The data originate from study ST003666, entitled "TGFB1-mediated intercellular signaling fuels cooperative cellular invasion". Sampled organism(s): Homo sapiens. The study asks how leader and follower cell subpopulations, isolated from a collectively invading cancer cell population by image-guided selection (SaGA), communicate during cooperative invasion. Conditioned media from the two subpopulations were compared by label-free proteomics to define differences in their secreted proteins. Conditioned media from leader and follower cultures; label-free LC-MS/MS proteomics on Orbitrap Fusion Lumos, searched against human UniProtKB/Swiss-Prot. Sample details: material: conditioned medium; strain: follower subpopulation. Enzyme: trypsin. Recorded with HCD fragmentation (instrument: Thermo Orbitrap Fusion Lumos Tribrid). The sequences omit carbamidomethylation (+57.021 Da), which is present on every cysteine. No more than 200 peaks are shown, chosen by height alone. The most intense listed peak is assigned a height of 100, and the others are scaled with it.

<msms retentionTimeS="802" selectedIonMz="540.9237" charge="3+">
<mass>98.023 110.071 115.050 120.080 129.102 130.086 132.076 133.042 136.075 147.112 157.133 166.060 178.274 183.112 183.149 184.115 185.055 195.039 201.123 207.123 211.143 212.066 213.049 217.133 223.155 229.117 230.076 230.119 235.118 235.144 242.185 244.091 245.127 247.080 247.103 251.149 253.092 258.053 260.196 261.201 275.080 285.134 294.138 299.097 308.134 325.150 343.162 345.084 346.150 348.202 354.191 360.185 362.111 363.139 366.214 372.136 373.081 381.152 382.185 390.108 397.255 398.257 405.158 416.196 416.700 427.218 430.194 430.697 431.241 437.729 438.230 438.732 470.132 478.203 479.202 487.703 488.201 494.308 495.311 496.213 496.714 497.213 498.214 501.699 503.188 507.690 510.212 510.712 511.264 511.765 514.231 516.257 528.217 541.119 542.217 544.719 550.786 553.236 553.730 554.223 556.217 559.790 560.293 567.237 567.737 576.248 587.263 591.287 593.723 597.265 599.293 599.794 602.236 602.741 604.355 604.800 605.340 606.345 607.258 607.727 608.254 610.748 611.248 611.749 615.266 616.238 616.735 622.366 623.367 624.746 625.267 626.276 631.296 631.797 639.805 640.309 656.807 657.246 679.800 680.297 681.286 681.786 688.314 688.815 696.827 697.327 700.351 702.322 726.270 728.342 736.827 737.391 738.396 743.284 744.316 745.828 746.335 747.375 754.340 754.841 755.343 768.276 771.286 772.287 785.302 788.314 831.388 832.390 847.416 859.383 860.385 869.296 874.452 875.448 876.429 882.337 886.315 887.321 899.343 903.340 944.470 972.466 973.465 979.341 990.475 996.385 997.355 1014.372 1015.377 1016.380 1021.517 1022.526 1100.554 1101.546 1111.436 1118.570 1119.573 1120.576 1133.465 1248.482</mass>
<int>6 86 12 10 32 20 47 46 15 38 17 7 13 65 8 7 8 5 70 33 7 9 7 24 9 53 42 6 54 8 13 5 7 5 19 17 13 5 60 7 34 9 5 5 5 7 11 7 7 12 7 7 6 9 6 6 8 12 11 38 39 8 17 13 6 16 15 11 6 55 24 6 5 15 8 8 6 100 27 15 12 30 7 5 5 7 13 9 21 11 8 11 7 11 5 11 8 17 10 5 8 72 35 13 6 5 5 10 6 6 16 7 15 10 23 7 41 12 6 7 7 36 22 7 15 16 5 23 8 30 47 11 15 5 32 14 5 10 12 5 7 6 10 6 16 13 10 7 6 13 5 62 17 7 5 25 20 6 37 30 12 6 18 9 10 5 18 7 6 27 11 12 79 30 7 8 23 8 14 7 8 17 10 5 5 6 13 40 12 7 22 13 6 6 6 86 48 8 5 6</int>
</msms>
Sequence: LDNCPFHDQPHLK
Confidence in the match: 99%
Competing matches: none
Calculated monoisotopic mass: 1619.7515 Da
Share of listed intensity explained: 62%
Cleavages seen: 12 of 12
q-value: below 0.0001
Protein: Cystatin-C (CST3, P01034)
Position in protein: 106-118
Protein's organism: Homo sapiens
Peptide ends: one end was not made by the enzyme
Stretches of unproven order: none
What each peak is: 147.112 y1 +K, 260.196 y2 +L, 397.255 y3 +H, 494.308 y4 +P, 622.366 y5 +Q, 737.391 y6 +D, 874.452 y7 +H, 437.729 y7++, 1021.517 y8 +F, 511.264 y8++, 1118.570 y9 +P, 559.790 y9++, 639.805 y10++ +C, 696.827 y11++ +N, 754.340 y12++ +D, 229.117 b2 +LD, 343.162 b3 +N, 503.188 b4 +C, 681.286 b11++, 129.102 y1-H2O, 130.086 y1-NH3, 242.185 y2-H2O, 605.340 y5-NH3, 1100.554 y9-H2O, 1101.546 y9-NH3, 550.786 y9-H2O++, 631.296 y10-NH3++, 688.314 y11-NH3++, 745.828 y12-NH3++, 325.150 b3-H2O, 201.123 a2, 207.123 int PH-CO, 217.133 int PF-CO, 223.155 int HL-CO, 230.076 int DN, 235.118 int PH, 244.091 int DQ, 245.127 int PF, 251.149 int HL, 253.092 int HD, 275.080 int NC, 285.134 int FH, 348.202 int PHL, 372.136 int NCP, 381.152 int HDQ, 382.185 int PFH, 390.108 int DNC, 405.158 int CPF, 478.203 int HDQP, 497.213 int PFHD, 528.217 int FHDQ, 542.217 int CPFH, 625.267 int PFHDQ, 110.071 immonium H, 120.080 immonium F, 133.042 immonium C(cam), 230.119 b2 isotope, 261.201 y2 isotope, 398.257 y3 isotope, 438.230 y7++ isotope, 438.732 y7++ 2nd isotope, 479.202 int HDQP isotope, 495.311 y4 isotope, 498.214 int PFHD isotope, 511.765 y8++ isotope, 560.293 y9++ isotope, 606.345 y5-NH3 isotope, 623.367 y5 isotope, 626.276 int PFHDQ isotope, 631.797 y10-NH3++ isotope, 640.309 y10++ isotope, 681.786 b11++ isotope, 688.815 y11-NH3++ isotope, 697.327 y11++ isotope, 738.396 y6 isotope, 746.335 y12-NH3++ isotope, 754.841 y12++ isotope, 755.343 y12++ 2nd isotope, 875.448 y7 isotope, 1022.526 y8 isotope, 1119.573 y9 isotope, 1120.576 y9 2nd isotope